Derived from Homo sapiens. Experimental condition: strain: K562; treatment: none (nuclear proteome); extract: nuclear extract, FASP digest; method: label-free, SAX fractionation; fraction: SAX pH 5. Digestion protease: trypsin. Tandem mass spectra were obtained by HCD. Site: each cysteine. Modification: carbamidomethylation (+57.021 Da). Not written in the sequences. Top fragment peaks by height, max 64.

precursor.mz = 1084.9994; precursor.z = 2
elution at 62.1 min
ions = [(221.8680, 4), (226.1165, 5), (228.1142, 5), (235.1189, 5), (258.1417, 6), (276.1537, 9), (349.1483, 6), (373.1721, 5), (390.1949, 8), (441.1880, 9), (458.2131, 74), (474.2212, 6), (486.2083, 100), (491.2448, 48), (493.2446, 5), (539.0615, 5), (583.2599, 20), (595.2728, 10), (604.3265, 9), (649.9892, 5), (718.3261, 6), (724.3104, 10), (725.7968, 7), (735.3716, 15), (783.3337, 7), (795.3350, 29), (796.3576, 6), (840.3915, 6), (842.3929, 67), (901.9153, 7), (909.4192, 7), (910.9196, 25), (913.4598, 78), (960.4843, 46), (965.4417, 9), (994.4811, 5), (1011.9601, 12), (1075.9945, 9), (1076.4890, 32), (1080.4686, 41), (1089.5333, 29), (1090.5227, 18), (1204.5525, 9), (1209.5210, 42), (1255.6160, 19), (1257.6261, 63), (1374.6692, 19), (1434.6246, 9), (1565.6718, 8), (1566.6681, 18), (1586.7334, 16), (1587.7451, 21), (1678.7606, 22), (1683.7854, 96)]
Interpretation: YGQHPPDAVDEPQMLTNEK (0.99)
Formula: C93H141N25O33S
Mass error: -0.1 ppm
Explained intensity: 77%
Cleavages seen: 13 of 18
Organism: Homo sapiens
Neutral mass: 2167.984 Da
Order not shown by the fragments: Y1-Q3, P6-D7, A8-V9, P12-Q13
Ions assigned: 486.2083 b4, 1683.7854 y15, 458.2131 a4, 842.3929 y15^2+, 491.2448 y4, 960.4843 y8, 1209.5210 b11, 1080.4686 b10, 1076.4890 parent-NH3^2+, 1089.5333 y9, 795.3350 b7, 910.9196 y16^2+, 1678.7606 b15, 1587.7451 y14 M+1, 583.2599 b5, 1374.6692 y12, 1586.7334 y14, 735.3716 y6, 1011.9601 b18^2+, 595.2728 int(PPDAVD), 1434.6246 b13, 1075.9945 parent-H2O^2+, 604.3265 y5, 965.4417 b9, 276.1537 y2, 1204.5525 y10, 390.1949 y3, 1565.6718 b14, 783.3337 b14^2+, 901.9153 y16-H2O^2+, 474.2212 y4-NH3, 349.1483 b3, 258.1417 y2-H2O, 226.1165 int(PQ), 994.4811 y18-H2O^2+, 235.1189 int(HP), 373.1721 y3-NH3